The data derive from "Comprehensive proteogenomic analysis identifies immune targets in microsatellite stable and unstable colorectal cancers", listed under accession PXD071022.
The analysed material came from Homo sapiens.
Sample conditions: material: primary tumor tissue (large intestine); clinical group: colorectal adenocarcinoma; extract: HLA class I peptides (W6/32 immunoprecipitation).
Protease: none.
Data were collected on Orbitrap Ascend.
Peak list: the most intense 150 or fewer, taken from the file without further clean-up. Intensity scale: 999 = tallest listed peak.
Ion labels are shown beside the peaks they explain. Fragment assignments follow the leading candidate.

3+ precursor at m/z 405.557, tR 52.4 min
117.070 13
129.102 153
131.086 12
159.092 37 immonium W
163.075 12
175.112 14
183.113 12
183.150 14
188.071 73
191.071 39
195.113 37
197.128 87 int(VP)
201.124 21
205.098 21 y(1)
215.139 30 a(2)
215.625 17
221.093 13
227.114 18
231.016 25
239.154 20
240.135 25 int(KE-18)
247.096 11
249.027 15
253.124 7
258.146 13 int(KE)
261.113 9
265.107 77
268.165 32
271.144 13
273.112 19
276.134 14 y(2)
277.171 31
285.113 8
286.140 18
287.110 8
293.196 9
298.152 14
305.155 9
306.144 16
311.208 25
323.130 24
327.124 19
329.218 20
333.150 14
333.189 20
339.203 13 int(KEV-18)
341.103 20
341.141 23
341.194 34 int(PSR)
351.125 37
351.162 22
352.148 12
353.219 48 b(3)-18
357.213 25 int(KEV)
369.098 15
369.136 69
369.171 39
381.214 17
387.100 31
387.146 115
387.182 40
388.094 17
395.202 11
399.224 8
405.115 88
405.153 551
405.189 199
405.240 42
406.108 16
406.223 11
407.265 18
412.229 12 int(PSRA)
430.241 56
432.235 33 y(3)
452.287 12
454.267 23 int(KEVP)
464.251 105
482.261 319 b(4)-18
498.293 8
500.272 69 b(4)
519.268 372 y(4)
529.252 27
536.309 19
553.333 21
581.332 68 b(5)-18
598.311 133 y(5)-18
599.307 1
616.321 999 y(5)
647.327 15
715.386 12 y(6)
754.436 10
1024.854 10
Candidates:
* EIKEVPSRAW - 98%
Calculated mass: 1213.6455 Da; Intensity explained: 48%; Bonds covered: 6 of 9; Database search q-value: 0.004; Observed mass: 1213.649 Da